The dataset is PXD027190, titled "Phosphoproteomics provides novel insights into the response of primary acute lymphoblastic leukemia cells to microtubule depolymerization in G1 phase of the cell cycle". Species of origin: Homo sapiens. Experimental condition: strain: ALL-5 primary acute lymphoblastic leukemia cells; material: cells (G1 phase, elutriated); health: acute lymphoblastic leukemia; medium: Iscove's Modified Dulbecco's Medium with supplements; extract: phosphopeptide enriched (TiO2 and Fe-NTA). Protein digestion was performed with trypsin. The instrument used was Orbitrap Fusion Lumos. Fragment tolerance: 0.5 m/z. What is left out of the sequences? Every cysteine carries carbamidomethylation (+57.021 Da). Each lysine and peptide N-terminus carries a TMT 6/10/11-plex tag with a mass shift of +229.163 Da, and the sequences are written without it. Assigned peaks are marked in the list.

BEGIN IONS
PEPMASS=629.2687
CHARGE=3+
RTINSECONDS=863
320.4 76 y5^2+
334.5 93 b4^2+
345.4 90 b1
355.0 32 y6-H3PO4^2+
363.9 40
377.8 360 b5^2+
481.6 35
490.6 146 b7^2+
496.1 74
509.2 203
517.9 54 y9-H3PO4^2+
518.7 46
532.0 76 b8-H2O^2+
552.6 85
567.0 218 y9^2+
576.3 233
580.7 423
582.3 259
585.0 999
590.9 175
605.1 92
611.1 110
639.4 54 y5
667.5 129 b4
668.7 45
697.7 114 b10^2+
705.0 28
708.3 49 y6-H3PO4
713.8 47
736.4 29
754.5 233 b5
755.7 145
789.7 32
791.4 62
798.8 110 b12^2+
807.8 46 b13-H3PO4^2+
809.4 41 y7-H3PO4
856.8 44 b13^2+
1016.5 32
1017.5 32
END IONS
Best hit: DQGHSPQTS(ph)FDSDR [uncertain, 50%] or DQGHSPQT(ph)SFDSDR [uncertain, 40%] or DQGHSPQTSFDS(ph)DR [outside chance, 5%]
Positional isomers that this scan does not fully resolve.
Organism: Homo sapiens
Measured neutral mass: 1884.784 Da